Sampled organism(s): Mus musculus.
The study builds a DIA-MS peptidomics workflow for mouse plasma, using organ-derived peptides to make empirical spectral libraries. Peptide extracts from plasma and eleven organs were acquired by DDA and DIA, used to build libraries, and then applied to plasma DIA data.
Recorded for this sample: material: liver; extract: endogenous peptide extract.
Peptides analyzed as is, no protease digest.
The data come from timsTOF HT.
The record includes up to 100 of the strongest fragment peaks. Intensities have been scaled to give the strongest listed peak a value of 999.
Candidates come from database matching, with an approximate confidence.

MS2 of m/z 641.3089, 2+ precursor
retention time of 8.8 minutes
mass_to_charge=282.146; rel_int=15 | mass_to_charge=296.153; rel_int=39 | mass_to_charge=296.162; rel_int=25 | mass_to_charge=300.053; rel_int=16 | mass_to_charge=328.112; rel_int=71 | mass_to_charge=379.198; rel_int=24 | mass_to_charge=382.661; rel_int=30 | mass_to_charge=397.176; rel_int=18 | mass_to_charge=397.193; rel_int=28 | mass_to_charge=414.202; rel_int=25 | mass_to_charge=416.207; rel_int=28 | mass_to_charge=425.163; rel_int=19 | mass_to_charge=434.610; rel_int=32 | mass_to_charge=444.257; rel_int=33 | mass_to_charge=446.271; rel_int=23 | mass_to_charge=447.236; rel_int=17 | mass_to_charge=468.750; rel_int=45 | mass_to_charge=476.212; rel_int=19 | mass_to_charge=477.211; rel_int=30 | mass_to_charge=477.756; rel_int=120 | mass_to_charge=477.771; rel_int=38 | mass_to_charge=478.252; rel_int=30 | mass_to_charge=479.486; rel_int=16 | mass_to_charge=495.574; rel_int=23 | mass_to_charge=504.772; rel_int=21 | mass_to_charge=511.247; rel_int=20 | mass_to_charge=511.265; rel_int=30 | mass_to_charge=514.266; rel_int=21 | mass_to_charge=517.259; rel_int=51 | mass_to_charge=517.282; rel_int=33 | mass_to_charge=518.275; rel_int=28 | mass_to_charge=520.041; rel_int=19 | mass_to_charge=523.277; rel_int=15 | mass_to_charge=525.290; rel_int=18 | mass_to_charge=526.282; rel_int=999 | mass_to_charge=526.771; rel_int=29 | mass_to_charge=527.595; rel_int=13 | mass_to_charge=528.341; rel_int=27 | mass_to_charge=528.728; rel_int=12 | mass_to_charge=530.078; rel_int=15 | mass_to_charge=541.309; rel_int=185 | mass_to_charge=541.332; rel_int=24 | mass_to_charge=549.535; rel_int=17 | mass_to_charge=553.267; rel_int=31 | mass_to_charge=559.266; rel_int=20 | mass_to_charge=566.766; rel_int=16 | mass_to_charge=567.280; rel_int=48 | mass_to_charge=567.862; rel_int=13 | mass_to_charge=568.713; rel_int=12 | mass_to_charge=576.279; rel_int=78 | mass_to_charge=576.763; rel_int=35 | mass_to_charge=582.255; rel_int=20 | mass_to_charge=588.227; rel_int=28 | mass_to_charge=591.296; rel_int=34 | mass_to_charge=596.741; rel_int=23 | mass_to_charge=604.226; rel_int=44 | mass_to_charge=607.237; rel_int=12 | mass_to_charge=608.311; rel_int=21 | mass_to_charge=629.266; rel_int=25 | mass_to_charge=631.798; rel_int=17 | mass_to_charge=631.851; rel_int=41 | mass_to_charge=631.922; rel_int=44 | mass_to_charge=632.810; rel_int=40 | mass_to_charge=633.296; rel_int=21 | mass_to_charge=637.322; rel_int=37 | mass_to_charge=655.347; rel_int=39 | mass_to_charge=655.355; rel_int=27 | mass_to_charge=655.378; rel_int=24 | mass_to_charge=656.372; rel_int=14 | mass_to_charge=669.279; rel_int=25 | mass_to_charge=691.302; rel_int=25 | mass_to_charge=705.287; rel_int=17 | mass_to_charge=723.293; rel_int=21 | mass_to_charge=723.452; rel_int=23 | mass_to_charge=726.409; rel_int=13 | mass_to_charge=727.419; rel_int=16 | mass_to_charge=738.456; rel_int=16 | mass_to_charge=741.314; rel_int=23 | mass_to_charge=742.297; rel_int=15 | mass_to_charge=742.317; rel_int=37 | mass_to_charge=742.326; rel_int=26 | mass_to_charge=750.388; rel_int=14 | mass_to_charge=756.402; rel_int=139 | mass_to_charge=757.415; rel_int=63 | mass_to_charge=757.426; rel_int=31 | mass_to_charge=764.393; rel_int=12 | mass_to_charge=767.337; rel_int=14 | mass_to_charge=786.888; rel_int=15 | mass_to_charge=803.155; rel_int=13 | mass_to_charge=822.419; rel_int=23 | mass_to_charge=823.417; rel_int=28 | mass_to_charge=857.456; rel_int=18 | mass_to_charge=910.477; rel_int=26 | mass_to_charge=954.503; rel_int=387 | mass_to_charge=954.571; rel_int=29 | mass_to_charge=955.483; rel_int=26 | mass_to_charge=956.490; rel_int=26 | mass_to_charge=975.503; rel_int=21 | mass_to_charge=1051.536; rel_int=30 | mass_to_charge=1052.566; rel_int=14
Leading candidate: DDPPTTNPPTAR (0.99)
Mods: none; Theoretical neutral mass: 1280.5997 Da; Backbone bonds with an ion: 7 of 11; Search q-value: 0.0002; Protein's organism: Mus musculus; Neutral mass: 1280.603 Da
Assignments: 296.162 (PPT internal), 328.112 (b3), 397.176 (a4), 414.202 (PTTN internal), 425.163 (b4), 444.257 (y4), 468.750 (y9-18(2+)), 477.756 (y9(2+)), 517.282 (y10-18(2+)), 526.282 (y10(2+)), 541.309 (y5), 655.355 (y6), 723.293 (b7-18), 741.314 (b7), 756.402 (y7), 857.456 (y8), 954.503 (y9)